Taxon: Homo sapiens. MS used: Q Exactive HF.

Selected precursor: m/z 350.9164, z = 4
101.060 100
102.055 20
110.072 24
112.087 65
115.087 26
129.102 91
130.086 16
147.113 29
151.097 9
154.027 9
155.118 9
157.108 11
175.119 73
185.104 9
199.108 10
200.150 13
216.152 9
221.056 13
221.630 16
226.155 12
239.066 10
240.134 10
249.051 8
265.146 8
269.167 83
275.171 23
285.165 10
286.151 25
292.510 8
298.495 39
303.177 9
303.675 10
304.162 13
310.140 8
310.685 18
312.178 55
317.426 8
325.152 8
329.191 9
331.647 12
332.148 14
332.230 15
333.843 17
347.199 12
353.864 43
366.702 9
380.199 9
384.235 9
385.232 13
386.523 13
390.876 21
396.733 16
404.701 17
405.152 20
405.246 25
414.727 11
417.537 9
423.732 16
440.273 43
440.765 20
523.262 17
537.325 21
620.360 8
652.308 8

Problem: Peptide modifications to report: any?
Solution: Yes. Modification(s): phosphorylation on T7.

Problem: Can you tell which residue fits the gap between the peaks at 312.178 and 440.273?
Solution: The step is 128.095; lysine (K) has residue mass 128.095 and matches it.

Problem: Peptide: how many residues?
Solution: 11 residues.

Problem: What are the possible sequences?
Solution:
1) NEGRPET(ph)PKHR 99%

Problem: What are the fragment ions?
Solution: 175.119 -> y1, 312.178 -> y2, 440.273 -> y3, 537.325 -> y4, 269.167 -> y4++, 386.523 -> y9+++, 157.108 -> y1-H2O, 620.360 -> y5-H3PO4, 310.685 -> y5-H3PO4++, 423.732 -> y7-H3PO4++, 102.055 -> Imm-E, 110.072 -> Imm-H, 112.087 -> Imm-R-NH3